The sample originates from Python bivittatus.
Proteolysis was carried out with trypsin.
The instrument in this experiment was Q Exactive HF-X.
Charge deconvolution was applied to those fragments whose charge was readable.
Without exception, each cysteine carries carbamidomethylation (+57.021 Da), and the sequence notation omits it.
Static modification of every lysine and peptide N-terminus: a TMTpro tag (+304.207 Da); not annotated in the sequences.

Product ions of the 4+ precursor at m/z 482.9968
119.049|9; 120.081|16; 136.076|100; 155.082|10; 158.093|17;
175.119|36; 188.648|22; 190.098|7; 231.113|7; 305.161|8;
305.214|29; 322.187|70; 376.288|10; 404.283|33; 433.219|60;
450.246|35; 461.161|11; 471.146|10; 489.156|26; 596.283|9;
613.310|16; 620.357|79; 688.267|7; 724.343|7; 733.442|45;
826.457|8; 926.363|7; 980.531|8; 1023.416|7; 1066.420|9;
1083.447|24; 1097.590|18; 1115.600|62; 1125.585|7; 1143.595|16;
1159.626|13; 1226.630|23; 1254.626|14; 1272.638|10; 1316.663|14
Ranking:
#1 VTDLIPGYEYQFR with an aluminium ion in place of three protons (+23.958 Da) (unlocalised), 90%
From protein: Titin (TTN, A0A9F5I8Y1) | Species: Python bivittatus | Observed mass: 1927.958 Da
Assignments:
  175.119 y1
  322.187 y2
  450.246 y3
  613.310 y4
  1083.447 y8
  404.283 b1
  620.357 b3
  733.442 b4
  1316.663 b9
  158.093 y1-NH3
  305.161 y2-NH3
  433.219 y3-NH3
  596.283 y4-NH3
  1066.420 y8-NH3
  376.288 a1
  155.082 int PG
  471.146 int PGYE(al)
  120.081 Imm-F
  136.076 Imm-Y
  305.214 whole tag